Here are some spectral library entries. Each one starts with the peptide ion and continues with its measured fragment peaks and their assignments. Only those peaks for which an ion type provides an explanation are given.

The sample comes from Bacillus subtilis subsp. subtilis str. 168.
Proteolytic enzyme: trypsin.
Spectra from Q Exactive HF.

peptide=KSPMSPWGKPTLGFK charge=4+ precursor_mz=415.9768
[
104.053 ... 16 M immonium
120.081 ... 15 F immonium
129.102 ... 81 y(1)-H2O+
130.086 ... 15 y(1)-NH3+
147.113 ... 22 y(1)+
157.097 ... 9 b(3)++
159.092 ... 41 W immonium
171.113 ... 7 internal-LG
185.092 ... 6 internal-SP
186.124 ... 16 internal-GK
201.106 ... 8 internal-PM-CO
216.134 ... 6 b(2)+
229.101 ... 12 internal-PM
256.144 ... 19 internal-PW-CO
266.133 ... 6 b(5)++
284.139 ... 19 internal-PW
294.181 ... 9 y(2)+
298.122 ... 8 internal-SPM-H2O
313.187 ... 11 b(3)+
316.132 ... 22 internal-SPM
331.697 ... 8 y(6)++
351.202 ... 13 y(3)+
377.550 ... 100 y(10)+++
403.164 ... 6 internal-SPMS
411.475 ... 8 precursor-H2O++++
411.725 ... 6 precursor-NH3++++
424.255 ... 14 y(8)++
426.217 ... 6 b(4)-H2O+
427.201 ... 6 b(4)-NH3+
444.227 ... 30 b(4)+
464.287 ... 7 y(4)+
508.780 ... 6 y(9)-NH3++
513.250 ... 10 b(5)-H2O+
517.295 ... 33 y(9)++
531.259 ... 15 b(5)+
565.335 ... 6 y(5)+
565.822 ... 57 y(10)++
609.337 ... 6 y(11)++
662.387 ... 42 y(6)+
847.504 ... 17 y(8)+
1033.585 ... 7 y(9)+
]
ID confidence: almost certain

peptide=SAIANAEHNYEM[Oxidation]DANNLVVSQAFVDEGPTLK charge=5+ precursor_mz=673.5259
[
101.071 ... 9 Q immonium
102.055 ... 4 E immonium
104.053 ... 7 M immonium
120.081 ... 100 F immonium
131.082 ... 28 a(2)+
136.076 ... 4 Y immonium
147.113 ... 7 y(1)+
157.134 ... 4 internal-AI-CO
159.076 ... 27 b(2)+
185.128 ... 4 internal-AI
185.165 ... 18 internal-LV-CO
186.087 ... 5 internal-AN
213.160 ... 14 internal-LV
215.103 ... 6 internal-VD
216.098 ... 20 internal-SQ
219.113 ... 4 internal-AF
229.093 ... 7 internal-NN
245.077 ... 5 internal-DE
260.197 ... 6 y(2)+
272.160 ... 20 b(3)+
287.135 ... 14 internal-SQA
343.197 ... 7 b(4)+
429.732 ... 6 y(8)++
458.297 ... 13 y(4)+
503.266 ... 4 y(9)++
515.319 ... 27 y(5)+
600.768 ... 11 b(11)++
626.351 ... 4 y(6)-H2O+
644.362 ... 18 y(6)+
759.388 ... 61 y(7)+
858.457 ... 38 y(8)+
1005.526 ... 20 y(9)+
1071.485 ... 4 b(10)+
1076.563 ... 14 y(10)+
1200.529 ... 9 b(11)+
1291.654 ... 9 y(12)+
]
ID confidence: highly likely

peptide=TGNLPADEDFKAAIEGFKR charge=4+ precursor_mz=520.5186
[
102.055 ... 11 E immonium
120.081 ... 100 F immonium
131.082 ... 11 a(2)+
159.077 ... 19 b(2)+
175.119 ... 20 y(1)+
273.119 ... 49 b(3)+
284.124 ... 21 internal-PAD
358.208 ... 22 a(4)+
386.203 ... 34 b(4)+
413.167 ... 11 internal-PADE
483.257 ... 23 b(5)+
510.305 ... 21 y(9)++
565.291 ... 14 y(15)+++
583.839 ... 25 y(10)++
641.352 ... 28 y(11)++
705.872 ... 25 y(12)++
763.388 ... 30 y(13)++
798.903 ... 10 y(14)++
]
ID confidence: almost certain